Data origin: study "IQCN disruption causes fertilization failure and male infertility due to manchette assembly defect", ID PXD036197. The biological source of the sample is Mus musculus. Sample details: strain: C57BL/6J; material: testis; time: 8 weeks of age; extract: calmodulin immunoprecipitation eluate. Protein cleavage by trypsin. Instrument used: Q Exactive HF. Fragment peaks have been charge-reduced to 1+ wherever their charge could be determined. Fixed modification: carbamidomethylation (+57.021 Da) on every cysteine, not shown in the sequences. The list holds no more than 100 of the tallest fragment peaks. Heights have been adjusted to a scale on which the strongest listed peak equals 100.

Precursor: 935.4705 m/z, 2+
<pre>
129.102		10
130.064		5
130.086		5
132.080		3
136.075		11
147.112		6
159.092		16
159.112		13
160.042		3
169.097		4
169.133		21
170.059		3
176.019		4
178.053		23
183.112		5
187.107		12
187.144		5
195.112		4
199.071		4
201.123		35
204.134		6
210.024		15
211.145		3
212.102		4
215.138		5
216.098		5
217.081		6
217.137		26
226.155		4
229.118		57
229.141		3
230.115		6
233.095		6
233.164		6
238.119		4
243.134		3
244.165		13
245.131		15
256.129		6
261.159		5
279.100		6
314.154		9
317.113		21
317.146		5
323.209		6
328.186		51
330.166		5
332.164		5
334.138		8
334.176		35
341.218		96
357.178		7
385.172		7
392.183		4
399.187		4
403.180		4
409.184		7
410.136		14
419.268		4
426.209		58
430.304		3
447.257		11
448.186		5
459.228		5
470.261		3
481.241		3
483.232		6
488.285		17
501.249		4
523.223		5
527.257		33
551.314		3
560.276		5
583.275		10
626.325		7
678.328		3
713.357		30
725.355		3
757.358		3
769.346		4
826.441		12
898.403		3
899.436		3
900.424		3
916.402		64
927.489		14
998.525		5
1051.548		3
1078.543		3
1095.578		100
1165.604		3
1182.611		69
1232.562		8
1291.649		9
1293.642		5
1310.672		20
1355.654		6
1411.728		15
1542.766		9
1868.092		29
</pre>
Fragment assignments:
- 426.209: y4
- 527.257: y5 +T
- 626.325: y6 +V
- 713.357: y7 +S
- 826.441: y8 +L
- 927.489: y9 +T
- 998.525: y10 +A
- 1095.578: y11 +P
- 1182.611: y12 +S
- 1310.672: y13 +Q
- 1411.728: y14 +T
- 1542.766: y15 +M
- 229.118: b2 +DI
- 328.186: b3 +V
- 459.228: b4 +M
- 560.276: b5 +T
- 409.184: y4-17
- 1078.543: y11-17
- 1293.642: y13-17
- 757.358: b7-18
- 201.123: a2
- 159.112: internal SV-28
- 169.097: internal PA
- 187.107: internal SV
- 187.144: internal TL-28
- 212.102: internal TQ-18
- 215.138: internal TL
- 216.098: internal QS
- 230.115: internal TQ
- 233.095: internal MT
- 238.119: internal SPA-18
- 256.129: internal SPA
- 314.154: internal VMT-18
- 317.146: internal TQS
- 332.164: internal VMT
- 357.178: internal SPAT
- 448.186: internal MTQS
- 470.261: internal PATLS
Leading candidate: DIVMTQSPATLSVTPGD(-h2o)R (prob. 80%)
Observed mass: 1868.926 Da